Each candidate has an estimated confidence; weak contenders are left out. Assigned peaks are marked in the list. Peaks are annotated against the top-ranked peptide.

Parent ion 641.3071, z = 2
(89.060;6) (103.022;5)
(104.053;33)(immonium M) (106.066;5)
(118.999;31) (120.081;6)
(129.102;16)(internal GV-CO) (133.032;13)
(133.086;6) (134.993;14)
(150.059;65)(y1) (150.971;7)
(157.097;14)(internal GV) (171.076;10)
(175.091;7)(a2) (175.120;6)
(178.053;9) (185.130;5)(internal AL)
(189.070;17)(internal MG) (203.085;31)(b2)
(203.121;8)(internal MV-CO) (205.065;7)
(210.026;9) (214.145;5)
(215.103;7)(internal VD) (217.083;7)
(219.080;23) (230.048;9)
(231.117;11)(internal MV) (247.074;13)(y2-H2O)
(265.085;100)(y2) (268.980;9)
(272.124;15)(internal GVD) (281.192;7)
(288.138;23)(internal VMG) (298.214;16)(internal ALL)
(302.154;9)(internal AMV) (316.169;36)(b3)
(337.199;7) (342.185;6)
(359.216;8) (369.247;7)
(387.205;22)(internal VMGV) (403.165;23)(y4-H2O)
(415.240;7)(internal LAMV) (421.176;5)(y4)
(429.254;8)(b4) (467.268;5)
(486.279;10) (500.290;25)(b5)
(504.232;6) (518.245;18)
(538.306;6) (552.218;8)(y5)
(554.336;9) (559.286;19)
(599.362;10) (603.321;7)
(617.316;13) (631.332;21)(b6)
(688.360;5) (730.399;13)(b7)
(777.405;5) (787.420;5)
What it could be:
  MALLAMVMGVDM | 99%
PTMs: none; Explained intensity: 62%; From protein: Multifunctional protein URA2 (URA2, P07259); Residues: 2203-2214; Protein's organism: Saccharomyces cerevisiae; Observed mass: 1280.600 Da; Residues the ladder does not order: M1-A2, G9-V10

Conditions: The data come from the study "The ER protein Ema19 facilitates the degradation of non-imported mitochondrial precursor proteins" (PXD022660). Species listed for the study: Chlamydomonas reinhardtii and Saccharomyces cerevisiae. Experimental condition: material: cell lysate; medium: full medium with 2% glucose; extract: GFP-Trap co-immunoprecipitation, on-bead tryptic digest. Peptides were generated by digestion with trypsin. The instrument used was Q Exactive HF. Processing: isotope clusters collapsed and converted to charge 1; other peaks left as measured.